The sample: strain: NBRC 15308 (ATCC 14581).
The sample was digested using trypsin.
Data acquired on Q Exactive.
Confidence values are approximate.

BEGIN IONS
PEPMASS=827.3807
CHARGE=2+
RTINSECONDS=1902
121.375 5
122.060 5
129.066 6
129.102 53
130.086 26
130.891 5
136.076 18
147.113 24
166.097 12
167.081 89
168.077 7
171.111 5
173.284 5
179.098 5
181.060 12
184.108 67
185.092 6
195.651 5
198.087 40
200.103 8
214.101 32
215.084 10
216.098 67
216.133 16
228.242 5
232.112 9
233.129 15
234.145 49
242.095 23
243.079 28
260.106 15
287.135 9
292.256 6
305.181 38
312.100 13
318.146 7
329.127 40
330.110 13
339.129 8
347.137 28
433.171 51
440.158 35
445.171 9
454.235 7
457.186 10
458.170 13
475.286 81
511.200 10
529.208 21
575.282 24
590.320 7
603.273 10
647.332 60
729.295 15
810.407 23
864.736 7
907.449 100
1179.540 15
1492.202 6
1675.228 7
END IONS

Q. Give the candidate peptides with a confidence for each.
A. QMSQASNPYGDGLASK - 99%

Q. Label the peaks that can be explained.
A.
147.113 y1
234.145 y2
305.181 y3
475.286 y5
647.332 y7
907.449 y9
260.106 b2
347.137 b3
129.102 y1-18
130.086 y1-17
216.133 y2-18
242.095 b2-18
243.079 b2-17
329.127 b3-18
330.110 b3-17
457.186 b4-18
458.170 b4-17
529.208 b5-17
729.295 b7-18
232.112 a2
171.111 internal GL
198.087 internal SQ-18
200.103 internal QA
216.098 internal SQ
287.135 internal SQA
318.146 internal PYG
433.171 internal PYGD
603.273 internal PYGDGL
136.076 imm(Y)